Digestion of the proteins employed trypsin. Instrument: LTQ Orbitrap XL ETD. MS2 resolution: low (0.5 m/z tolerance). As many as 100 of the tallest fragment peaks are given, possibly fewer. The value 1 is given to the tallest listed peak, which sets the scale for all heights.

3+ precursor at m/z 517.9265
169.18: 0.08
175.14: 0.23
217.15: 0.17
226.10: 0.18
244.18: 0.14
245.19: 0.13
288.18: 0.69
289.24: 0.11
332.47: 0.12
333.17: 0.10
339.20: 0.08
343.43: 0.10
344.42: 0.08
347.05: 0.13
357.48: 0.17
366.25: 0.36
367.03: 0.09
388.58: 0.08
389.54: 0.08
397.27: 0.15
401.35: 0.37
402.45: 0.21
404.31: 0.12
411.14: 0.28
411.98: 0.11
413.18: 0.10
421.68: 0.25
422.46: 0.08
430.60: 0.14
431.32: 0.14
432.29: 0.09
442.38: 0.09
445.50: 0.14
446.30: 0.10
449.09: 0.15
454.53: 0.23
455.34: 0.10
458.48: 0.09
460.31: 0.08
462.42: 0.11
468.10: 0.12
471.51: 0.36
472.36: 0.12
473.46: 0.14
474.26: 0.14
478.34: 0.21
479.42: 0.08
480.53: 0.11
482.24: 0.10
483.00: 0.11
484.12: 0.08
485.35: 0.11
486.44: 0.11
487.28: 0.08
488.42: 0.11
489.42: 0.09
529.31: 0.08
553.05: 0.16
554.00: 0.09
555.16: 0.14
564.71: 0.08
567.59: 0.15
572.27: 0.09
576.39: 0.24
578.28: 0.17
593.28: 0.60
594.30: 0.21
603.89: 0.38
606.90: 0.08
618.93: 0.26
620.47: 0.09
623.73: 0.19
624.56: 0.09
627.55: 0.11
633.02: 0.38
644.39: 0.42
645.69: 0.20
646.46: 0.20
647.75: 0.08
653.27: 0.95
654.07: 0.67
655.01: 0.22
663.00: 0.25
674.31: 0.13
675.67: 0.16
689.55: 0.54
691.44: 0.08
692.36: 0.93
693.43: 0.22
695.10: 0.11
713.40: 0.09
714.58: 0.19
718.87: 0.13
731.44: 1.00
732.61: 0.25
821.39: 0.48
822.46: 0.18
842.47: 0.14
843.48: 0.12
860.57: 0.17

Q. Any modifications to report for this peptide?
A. No, nothing to report.

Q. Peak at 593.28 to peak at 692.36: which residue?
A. They sit 99.08 apart, and that matches valine (V) (residue mass 99.07).

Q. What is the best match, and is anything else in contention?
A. DKFSDVESENILR
How sure: secure
Close rivals: n/a

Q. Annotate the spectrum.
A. 175.14 (y1); 226.10 (b2-H2O); 244.18 (b2); 288.18 (y2); 366.25 (y6^2+); 401.35 (y3); 460.31 (b4-H2O); 478.34 (b4); 479.42 (b4 isotope); 480.53 (y8^2+); 576.39 (b10^2+); 593.28 (b5); 594.30 (b5 isotope); 633.02 (b11^2+); 644.39 (y5); 689.55 (b12^2+); 692.36 (b6); 693.43 (b6 isotope); 718.87 (y12^2+); 731.44 (y6); 732.61 (y6 isotope); 821.39 (b7); 822.46 (b7 isotope)

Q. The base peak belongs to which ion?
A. Peak m/z 731.44 -> y6: the last 6 residues (SENILR), charge 1+.

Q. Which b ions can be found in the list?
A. b2, b4, b5, b6, b7, b10, b11 and b12.